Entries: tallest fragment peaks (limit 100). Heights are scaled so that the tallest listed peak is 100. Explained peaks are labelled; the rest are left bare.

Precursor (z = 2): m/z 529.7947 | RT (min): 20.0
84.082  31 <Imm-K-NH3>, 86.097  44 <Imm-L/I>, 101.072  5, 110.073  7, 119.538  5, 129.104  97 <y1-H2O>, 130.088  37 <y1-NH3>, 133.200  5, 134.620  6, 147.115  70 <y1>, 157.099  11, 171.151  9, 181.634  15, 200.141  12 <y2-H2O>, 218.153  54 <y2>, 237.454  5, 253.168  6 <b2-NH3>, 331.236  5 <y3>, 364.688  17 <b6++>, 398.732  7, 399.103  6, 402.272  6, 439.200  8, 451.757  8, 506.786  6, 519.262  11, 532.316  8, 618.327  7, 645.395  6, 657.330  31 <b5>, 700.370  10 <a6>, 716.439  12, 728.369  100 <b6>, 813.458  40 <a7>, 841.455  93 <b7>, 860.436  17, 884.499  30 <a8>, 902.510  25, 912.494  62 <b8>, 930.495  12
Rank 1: IREEEALAK [95%]
Calculated mass: 1057.5768 Da
Error: -1.8 ppm
Matched intensity: 78%
Cleavages seen: 4 of 8
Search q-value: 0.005
Organism: Arabidopsis thaliana

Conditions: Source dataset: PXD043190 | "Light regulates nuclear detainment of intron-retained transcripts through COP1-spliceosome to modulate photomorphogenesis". The sample was taken from Arabidopsis thaliana. Sample details: genotype: DCS2 overexpression (YFP tag); treatment: immunoprecipitation bait DCS2 (YFP tag). The protein sample was treated with trypsin for digestion. How were the spectra acquired? On Orbitrap Fusion, using HCD.